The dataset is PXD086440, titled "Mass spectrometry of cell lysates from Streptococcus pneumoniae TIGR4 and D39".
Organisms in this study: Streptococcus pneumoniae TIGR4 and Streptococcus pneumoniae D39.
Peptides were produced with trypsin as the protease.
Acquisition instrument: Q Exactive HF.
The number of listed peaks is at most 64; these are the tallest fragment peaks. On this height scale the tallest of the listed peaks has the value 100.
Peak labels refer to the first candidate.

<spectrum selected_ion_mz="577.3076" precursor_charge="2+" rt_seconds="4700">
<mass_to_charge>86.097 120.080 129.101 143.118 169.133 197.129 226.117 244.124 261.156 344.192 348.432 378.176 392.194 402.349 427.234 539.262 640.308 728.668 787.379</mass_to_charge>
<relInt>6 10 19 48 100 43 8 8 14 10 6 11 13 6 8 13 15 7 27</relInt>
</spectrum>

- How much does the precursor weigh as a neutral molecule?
  Computed: 1152.601 Da. Method: (m/z − 1.00728) × 2.

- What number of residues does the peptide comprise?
  A total of 10 residues.

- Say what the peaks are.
  261.156 [y2]; 392.194 [y3]; 539.262 [y4]; 640.308 [y5]; 787.379 [y6]; 129.101 [y1-18]; 143.118 [a2]; 86.097 [Imm-L/I]; 120.080 [Imm-F]

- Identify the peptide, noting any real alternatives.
  GIPVFTFMNK
Assignment confidence: almost certain, 99%

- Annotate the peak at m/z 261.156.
  m/z 261.156 is assigned as y2, that is, the last 2 residues (NK), charge 1+.

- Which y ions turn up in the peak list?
  y2, y3, y4, y5 and y6.